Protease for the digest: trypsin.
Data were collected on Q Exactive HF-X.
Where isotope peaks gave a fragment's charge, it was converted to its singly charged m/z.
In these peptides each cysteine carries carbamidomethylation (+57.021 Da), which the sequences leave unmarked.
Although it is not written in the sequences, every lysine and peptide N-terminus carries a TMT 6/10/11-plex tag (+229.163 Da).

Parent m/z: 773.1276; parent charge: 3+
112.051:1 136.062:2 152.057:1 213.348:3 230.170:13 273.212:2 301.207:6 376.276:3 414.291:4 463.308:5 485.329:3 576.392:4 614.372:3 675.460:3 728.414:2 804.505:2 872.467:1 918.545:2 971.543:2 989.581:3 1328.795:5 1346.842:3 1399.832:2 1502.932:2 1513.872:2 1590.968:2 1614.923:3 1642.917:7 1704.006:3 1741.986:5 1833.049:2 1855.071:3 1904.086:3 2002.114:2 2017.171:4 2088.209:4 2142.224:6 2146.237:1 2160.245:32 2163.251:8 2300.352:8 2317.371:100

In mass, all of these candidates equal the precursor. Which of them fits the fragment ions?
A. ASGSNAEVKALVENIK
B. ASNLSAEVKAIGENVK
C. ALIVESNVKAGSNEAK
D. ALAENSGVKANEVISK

Option D, ALAENSGVKANEVISK.

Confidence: very strong, 99%
Assignments:
cleaved tag	230.170
a1	273.212
b1	301.207
y1	376.276
b2	414.291
y2	463.308
b3	485.329
y3	576.392
b4	614.372
y4	675.460
b5	728.414
y5	804.505
b7	872.467
y6	918.545
b8	971.543
y7	989.581
b9	1328.795
y8	1346.842
b10	1399.832
y10	1502.932
b11	1513.872
a12	1614.923
b12	1642.917
y12	1704.006
b13	1741.986
y13	1833.049
b14	1855.071
y14	1904.086
y15	2017.171
parent	2317.371